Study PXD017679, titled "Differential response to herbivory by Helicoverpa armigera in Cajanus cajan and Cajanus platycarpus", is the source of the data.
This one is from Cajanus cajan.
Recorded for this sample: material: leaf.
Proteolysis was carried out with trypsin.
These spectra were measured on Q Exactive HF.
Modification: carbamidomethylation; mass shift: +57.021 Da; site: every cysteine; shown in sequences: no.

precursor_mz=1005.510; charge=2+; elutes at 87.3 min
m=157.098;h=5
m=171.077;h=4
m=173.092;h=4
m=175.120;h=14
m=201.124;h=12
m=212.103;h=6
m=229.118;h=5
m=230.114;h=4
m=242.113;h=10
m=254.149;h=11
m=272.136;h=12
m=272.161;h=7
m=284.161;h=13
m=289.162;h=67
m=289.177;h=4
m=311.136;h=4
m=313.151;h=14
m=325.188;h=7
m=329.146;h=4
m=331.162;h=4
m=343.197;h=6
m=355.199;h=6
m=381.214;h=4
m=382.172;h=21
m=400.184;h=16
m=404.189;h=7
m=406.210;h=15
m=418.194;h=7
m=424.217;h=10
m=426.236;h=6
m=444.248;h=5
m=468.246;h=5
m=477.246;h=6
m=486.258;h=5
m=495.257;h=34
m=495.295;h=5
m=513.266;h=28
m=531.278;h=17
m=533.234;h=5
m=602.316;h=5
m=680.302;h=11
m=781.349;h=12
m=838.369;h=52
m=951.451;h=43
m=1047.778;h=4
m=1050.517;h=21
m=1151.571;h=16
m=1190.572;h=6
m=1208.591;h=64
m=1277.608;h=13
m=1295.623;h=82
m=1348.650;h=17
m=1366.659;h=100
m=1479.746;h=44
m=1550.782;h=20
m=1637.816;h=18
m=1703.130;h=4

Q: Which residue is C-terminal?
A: Arginine, R.

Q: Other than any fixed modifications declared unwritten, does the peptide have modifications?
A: Negative.

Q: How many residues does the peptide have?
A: The peptide is 20 residues long.

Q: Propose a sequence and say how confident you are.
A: LSTASAIASGTVLGTFEDNR (0.99)

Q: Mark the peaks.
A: {"y13": 1366.659, "y12": 1295.623, "y2": 289.162, "y11": 1208.591, "y7": 838.369, "y14": 1479.746, "y8": 951.451, "b6-H2O": 513.266, "y9": 1050.517, "y15": 1550.782, "y16": 1637.816, "y13-H2O": 1348.650, "b6": 531.278, "y10": 1151.571, "y1": 175.120, "b3-H2O": 284.161, "y12-H2O": 1277.608, "y2-NH3": 272.136, "y6": 781.349, "b2": 201.124, "y5": 680.302, "internal SAI-H2O": 254.149, "y3": 404.189, "internal SAI": 272.161, "internal ASAI": 343.197, "y11-H2O": 1190.572, "internal ASA-H2O": 212.103, "b4-H2O": 355.199, "y4": 533.234, "internal TA": 173.092, "internal ASA": 230.114, "internal TASA": 331.162}

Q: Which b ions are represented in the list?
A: b2 and b6.

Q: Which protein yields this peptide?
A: Leucine aminopeptidase 1 (KK1_031097, A0A151RXM3), residues 202 to 221.

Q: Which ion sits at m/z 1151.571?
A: m/z: 1151.571 | Ion: y10 | Description: the last 10 residues (TVLGTFEDNR), charge 1+